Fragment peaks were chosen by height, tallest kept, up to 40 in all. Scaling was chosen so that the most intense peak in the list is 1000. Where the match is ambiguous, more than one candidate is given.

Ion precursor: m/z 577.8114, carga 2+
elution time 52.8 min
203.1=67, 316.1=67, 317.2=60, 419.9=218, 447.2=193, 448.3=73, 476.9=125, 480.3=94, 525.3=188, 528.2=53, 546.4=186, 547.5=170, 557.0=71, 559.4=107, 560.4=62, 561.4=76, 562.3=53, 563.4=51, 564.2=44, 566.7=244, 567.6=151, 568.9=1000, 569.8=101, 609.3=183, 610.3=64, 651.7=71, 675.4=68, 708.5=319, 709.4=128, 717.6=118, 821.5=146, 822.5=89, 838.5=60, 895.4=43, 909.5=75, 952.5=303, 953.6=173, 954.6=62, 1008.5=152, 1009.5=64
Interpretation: TTMLVEYAVK (high)
Share of listed intensity explained: 66%
Bond coverage: 8 of 9
Protein match: Foldase protein PrsA (prsA, Q8E602)
Protein positions: 117-126
Organism: Streptococcus agalactiae
Measured neutral mass: 1153.608 Da
Stretches of unproven order: none
Fragment annotation: 203.1 b2; 316.1 b3-H2O; 447.2 b4; 448.3 b4 isotope; 476.9 y8(2+); 480.3 y4; 528.2 b5-H2O; 546.4 b5; 568.9 precursor-H2O(2+); 609.3 y5; 610.3 y5 isotope; 675.4 b6; 708.5 y6; 709.4 y6 isotope; 821.5 y7; 822.5 y7 isotope; 838.5 b7; 909.5 b8; 952.5 y8; 953.6 y8 isotope; 1008.5 b9; 1009.5 b9 isotope

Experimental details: The study covers Streptococcus agalactiae FSL S3-026 and Streptococcus dysgalactiae subsp. equisimilis SK1249. Proteolysis was carried out with trypsin. The fragment scans are low resolution (about ±0.5 m/z).